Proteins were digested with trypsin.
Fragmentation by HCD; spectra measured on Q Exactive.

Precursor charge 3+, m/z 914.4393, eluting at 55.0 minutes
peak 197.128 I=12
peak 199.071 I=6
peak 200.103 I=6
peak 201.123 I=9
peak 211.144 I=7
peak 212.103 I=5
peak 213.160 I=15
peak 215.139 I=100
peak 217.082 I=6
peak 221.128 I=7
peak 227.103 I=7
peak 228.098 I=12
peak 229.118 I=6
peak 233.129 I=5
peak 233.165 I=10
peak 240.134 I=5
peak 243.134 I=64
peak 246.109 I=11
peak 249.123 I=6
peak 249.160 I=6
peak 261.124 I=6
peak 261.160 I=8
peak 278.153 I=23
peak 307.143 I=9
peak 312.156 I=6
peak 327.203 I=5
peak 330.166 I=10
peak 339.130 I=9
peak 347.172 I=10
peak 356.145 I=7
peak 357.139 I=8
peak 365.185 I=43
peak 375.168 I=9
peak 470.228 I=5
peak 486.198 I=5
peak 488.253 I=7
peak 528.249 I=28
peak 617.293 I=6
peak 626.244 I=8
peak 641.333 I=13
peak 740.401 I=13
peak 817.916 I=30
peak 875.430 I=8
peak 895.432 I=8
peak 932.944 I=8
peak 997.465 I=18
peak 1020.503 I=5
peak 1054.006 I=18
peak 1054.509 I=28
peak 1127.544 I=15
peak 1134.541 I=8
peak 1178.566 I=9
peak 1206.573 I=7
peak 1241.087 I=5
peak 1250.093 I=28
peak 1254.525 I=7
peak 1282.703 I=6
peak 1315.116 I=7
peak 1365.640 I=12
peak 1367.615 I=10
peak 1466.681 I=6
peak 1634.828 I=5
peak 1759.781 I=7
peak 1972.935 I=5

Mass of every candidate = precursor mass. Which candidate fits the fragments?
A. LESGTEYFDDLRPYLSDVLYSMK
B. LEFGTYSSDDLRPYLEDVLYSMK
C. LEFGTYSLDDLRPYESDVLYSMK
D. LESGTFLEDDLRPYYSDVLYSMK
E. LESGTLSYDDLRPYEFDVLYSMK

D = LESGTFLEDDLRPYYSDVLYSMK. Matches (b and y ions) = 10 for A, 7 for B, 7 for C, 17 for D and 10 for E.

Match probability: 99%
Identified fragments: 215.14 [a2], 243.13 [b2], 365.19 [y3], 817.92 [y13++], 1250.09 [y21++], 528.25 [y4], 1054.51 [y17++ isotope], 278.15 [y2], 1054.01 [y17++], 997.47 [y16++], 1127.54 [y18++], 213.16 [internal-VL], 641.33 [y5], 740.40 [y6], 1365.64 [y11], 228.10 [internal-SGT-H2O], 246.11 [internal-SGT], 233.17 [internal-FL-CO], 330.17 [b3], 347.17 [y3-H2O], 201.12 [internal-DL-CO], 932.94 [y15++], 875.43 [y14++], 626.24 [internal-PYYSD], 261.16 [internal-FL], 221.13 [internal-TF-CO], 1206.57 [y20++], 261.12 [y2-NH3], 312.16 [b3-H2O], 229.12 [internal-DL], 199.07 [internal-ES-H2O], 249.12 [internal-TF], 617.29 [b6-H2O], 217.08 [internal-ES], 1241.09 [y21-H2O++], 1634.83 [y13], 470.23 [b5-H2O]